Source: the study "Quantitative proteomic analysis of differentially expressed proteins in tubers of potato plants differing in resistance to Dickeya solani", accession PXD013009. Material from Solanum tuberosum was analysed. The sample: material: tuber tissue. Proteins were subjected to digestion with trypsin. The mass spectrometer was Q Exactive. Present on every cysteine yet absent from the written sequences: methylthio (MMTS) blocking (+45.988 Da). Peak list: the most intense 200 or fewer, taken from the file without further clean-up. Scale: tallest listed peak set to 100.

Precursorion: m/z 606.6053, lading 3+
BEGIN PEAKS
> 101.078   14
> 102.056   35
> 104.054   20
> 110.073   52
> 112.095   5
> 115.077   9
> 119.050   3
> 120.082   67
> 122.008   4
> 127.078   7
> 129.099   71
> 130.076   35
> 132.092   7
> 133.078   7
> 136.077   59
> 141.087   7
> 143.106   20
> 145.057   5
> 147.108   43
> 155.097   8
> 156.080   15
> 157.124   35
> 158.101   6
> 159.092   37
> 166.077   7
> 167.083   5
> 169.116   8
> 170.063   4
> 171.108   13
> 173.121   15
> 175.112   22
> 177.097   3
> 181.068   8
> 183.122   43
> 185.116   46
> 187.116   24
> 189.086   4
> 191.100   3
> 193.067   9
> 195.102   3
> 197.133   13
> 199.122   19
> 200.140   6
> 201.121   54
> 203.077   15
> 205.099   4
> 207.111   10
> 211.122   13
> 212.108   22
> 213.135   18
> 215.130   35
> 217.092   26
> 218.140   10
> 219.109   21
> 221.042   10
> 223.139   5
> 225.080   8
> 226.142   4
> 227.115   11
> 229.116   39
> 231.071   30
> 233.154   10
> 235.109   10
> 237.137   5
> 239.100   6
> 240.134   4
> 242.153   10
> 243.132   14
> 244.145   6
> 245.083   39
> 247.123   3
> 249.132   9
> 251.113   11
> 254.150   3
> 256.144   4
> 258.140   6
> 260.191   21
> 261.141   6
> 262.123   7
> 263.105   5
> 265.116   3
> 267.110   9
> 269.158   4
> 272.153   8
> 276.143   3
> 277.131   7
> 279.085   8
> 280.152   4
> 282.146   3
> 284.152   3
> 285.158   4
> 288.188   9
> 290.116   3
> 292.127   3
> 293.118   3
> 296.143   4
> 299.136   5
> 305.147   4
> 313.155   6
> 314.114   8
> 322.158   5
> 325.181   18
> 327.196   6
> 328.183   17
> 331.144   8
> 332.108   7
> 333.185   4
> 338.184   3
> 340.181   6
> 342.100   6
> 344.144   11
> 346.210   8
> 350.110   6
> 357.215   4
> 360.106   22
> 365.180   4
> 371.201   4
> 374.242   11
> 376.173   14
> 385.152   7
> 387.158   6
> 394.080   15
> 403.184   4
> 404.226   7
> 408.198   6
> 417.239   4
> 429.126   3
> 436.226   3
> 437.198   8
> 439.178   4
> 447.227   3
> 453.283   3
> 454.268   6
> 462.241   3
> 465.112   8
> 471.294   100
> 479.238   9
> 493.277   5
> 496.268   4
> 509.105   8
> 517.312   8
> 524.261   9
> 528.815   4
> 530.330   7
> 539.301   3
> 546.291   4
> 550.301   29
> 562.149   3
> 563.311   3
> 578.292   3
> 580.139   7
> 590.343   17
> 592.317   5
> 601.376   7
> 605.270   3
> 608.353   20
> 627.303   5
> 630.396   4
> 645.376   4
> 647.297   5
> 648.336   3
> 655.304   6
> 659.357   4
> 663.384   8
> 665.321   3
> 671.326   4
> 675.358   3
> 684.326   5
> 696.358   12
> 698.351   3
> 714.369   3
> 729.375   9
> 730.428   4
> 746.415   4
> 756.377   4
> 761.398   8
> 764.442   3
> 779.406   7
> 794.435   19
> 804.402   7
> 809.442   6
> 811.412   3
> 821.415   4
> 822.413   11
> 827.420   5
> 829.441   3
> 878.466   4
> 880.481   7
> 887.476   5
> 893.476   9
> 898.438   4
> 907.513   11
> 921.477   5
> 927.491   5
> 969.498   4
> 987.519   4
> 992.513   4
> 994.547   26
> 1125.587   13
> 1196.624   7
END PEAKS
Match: IDDECAMSLWHPNLK
Confidence: 99%
Formula: C78H120N20O24S3 | Precursor mass error: -0.3 ppm | Explained intensity: 23% | Cleavages seen: 10 of 14 | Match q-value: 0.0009 | Precursor neutral mass: 1816.794 Da | Stretches of unproven order: I1-D2, E4-C5, N13-K15
Annotation: imm E = 102.056, imm M = 104.054, imm H = 110.073, imm W = 159.092, a2 = 201.121, b2 = 229.116, int AMS = 290.116, b3 = 344.144, y3-NH3 = 357.215, int DDE = 360.106, y3 = 374.242, y4-H2O = 453.283, y7++ = 454.268, int DECA = 465.112, y4 = 471.294, int SLWH = 524.261, y5 = 608.353, y6 = 794.435, y7 = 907.513, y8 = 994.547, y9 = 1125.587, y10 = 1196.624